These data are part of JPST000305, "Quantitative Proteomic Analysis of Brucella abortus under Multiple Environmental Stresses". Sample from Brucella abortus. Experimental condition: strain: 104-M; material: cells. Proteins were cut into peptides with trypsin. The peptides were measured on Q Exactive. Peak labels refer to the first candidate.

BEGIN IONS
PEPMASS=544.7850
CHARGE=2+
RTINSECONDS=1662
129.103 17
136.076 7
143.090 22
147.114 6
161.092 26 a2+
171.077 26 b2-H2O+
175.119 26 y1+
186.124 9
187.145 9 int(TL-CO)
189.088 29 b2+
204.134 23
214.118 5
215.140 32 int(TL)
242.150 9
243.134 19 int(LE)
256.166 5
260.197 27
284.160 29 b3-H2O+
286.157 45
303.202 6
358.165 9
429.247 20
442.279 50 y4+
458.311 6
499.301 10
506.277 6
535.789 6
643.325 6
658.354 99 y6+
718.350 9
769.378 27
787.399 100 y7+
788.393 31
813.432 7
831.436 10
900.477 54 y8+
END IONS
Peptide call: STLEDTPAVR
Probability: 99%
PTMs: none | Formula: C45H77N13O18 | Precursor error: +4.1 ppm | Backbone bonds with an ion: 5 of 9 | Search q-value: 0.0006 | Protein match: Large ribosomal subunit protein uL30 (rpmD, Q57CS6) | Protein positions: 40-49 | Precursor neutral mass: 1087.555 Da | Order not fixed by the main ion series: S1-T2, D5-T6, P7-V9